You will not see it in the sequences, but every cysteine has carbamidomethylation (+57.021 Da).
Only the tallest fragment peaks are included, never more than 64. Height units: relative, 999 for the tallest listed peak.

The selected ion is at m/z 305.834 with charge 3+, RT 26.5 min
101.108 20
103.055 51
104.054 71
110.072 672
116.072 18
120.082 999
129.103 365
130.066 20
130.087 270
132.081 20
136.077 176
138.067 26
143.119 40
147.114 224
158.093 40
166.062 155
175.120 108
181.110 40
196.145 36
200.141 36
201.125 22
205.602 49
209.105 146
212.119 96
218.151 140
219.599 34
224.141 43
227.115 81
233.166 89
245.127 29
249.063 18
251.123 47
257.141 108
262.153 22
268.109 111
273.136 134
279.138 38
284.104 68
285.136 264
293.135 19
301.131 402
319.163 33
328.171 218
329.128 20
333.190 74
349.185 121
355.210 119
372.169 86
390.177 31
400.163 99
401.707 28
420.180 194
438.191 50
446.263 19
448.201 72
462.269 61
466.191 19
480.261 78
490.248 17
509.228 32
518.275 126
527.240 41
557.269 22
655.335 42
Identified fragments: [(147.11, "y1"), (218.15, "y2"), (355.21, "y3"), (518.28, "y4"), (655.34, "y5"), (328.17, "y5(2+)"), (401.71, "y6(2+)"), (129.10, "y1-H2O"), (130.09, "y1-NH3"), (200.14, "y2-H2O"), (201.13, "y2-NH3"), (233.17, "a2"), (181.11, "int. HA-CO"), (209.11, "int. HA"), (257.14, "int. FH-CO"), (273.14, "int. HY-CO"), (285.14, "int. FH"), (301.13, "int. HY"), (372.17, "int. YHA"), (438.19, "int. HYH"), (448.20, "int. FHY"), (509.23, "int. HYHA"), (101.11, "immonium K"), (110.07, "immonium H"), (120.08, "immonium F"), (136.08, "immonium Y")]
Top hit: LFHYHAK
Probability correct: 0.99
PTMs: none | Elemental formula: C45H62N12O9 | Backbone bonds with an ion: 6 of 6 | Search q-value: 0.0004 | Protein: Uncharacterized protein (CAALFM_C111200WA, A0A1D8PF42) | Taxon: Candida albicans | Measured neutral mass: 914.480 Da | Order not fixed by the main ion series: none

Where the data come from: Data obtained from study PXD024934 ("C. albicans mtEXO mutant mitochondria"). The biological material was derived from Candida albicans. Sample details: material: isolated mitochondria; extract: FASP trypsin digest. The protease used was trypsin. Precursors were fragmented using HCD; instrument: LTQ Orbitrap Elite.